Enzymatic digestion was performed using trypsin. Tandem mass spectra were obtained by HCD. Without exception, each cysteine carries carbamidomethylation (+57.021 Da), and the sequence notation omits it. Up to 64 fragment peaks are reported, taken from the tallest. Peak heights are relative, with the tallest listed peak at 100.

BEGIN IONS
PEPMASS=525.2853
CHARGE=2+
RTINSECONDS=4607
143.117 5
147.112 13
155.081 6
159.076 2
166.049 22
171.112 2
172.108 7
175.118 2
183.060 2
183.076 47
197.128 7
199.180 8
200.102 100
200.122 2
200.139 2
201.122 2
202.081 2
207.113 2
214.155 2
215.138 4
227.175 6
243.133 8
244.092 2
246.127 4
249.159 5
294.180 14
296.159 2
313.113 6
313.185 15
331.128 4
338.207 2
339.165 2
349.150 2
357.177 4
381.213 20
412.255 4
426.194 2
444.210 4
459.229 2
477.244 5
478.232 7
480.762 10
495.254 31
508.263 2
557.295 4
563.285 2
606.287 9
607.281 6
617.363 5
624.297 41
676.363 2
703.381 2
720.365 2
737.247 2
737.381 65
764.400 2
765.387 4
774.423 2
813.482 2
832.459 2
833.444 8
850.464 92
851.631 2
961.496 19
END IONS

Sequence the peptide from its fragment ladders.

Precursor m/z 525.2853 at 2+ works out to 1048.556 Da neutral mass.

y series, read from the C-terminus, starting from water plus a proton (19.018):
y1 147.112: +128.094 = K
y2 294.180: +147.068 = F
y3 381.213: +87.033 = S
y4 495.254: +114.041 = N
y5 624.297: +129.043 = E
y6 737.381: +113.084 = L/I
y7 850.464: +113.083 = L/I
The last y ion falls 199.10 short of MH+, which corresponds to perhaps A + Q (order unknown)

b ladder from the N-terminus, baseline proton = 1.007:
b2 200.102: +199.095 = perhaps A + Q (order unknown)
b3 313.185: +113.083 = L/I

Sequence with mass gaps: [199.095 Da]LLENSFK. Read L as L or I.

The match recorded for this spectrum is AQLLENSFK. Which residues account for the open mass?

AQ weighs 199.096, for the gap of 199.095.
Calculated mass 1048.555 Da; observed 1048.556 Da.

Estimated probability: 99%
Fragment assignments:
- y1, 147.112
- a2, 172.108
- b2-NH3, 183.076
- internal LL-CO, 199.180
- b2, 200.102
- internal NS, 202.081
- internal LE-CO, 215.138
- internal LL, 227.175
- internal LE, 243.133
- internal EN, 244.092
- y2, 294.180
- b3-NH3, 296.159
- b3, 313.185
- internal LEN-H2O, 339.165
- internal NSF, 349.150
- internal LEN, 357.177
- y3, 381.213
- internal LENS, 444.210
- y4-H2O, 477.244
- y4-NH3, 478.232
- y8-H2O(2+), 480.762
- y4, 495.254
- y5-H2O, 606.287
- y5, 624.297
- y6, 737.381
- y7-H2O, 832.459
- y7-NH3, 833.444
- y7, 850.464
- y8-NH3, 961.496